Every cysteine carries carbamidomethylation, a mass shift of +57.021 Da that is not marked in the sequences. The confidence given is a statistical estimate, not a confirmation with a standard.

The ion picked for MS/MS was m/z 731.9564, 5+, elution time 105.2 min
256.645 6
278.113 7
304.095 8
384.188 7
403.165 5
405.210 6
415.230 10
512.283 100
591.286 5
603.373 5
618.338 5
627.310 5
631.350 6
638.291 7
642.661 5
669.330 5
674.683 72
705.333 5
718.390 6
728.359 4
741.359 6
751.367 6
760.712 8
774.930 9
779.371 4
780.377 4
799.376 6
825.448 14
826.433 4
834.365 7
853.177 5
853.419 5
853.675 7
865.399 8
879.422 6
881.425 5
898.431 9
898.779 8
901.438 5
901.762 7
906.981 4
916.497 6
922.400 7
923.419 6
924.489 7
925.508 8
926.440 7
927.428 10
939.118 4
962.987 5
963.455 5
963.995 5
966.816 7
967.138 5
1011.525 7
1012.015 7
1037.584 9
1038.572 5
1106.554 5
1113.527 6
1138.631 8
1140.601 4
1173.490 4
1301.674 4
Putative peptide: DMGVMEHMIEKEEGINYTIVRPAGLTNDPPNGK (90%)
Modifications: none
Mass error: -0.7 ppm
Matched intensity: 40%
Bond coverage: 13 of 32
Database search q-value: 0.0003
Precursor neutral mass: 3654.746 Da
Fragment matches:
ion	m/z
y5^2	256.645
b3	304.095
b4	403.165
y4	415.230
y5	512.283
y6	627.310
y14^2	718.390
precursor-H2O^5	728.359
y7	741.359
y15^2	774.930
y16^2	825.448
b15^2	865.399
y17^2	906.981
b16^2	922.400
y18^2	963.995
y19-H2O^2	1011.525
y19-NH3^2	1012.015
b30^3	1113.527
b10	1173.490

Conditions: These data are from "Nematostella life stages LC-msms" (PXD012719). The sample derives from Nematostella vectensis. enzyme=trypsin. Measured on Q Exactive (HCD).